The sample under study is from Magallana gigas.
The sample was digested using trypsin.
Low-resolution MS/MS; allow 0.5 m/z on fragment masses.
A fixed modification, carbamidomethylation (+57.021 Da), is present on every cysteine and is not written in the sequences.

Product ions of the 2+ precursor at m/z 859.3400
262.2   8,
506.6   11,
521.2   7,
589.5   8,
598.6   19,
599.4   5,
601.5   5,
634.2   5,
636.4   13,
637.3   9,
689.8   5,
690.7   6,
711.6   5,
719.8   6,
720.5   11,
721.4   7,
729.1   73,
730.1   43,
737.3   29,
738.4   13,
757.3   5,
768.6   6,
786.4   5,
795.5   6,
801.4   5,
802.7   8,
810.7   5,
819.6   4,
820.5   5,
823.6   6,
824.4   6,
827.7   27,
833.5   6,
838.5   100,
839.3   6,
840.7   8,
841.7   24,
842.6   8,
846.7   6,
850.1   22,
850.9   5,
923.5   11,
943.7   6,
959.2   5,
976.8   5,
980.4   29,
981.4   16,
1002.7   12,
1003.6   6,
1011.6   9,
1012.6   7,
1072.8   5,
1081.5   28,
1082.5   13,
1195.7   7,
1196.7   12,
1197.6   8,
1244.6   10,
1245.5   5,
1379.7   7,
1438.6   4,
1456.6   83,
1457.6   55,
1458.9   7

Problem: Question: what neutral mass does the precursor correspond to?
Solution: It is 1716.665 Da, since (m/z − 1.00728) × 2 gives that value.

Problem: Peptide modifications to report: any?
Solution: Yes, as follows: oxidation on M2.

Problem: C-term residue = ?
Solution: The residue is arginine (R).

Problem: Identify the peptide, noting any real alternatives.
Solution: NM[Oxidation]PDYTGWTDCWR (prob. 0.99)

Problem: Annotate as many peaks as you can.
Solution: 521.2 y3, 636.4 y4, 737.3 y5, 923.5 y6, 980.4 y7, 1081.5 y8, 1244.6 y9, 1456.6 y11, 729.1 y11^2, 802.7 y12^2, 262.2 b2, 981.4 b8, 1082.5 b9, 1438.6 y11-18, 1245.5 y9 isotope, 1457.6 y11 isotope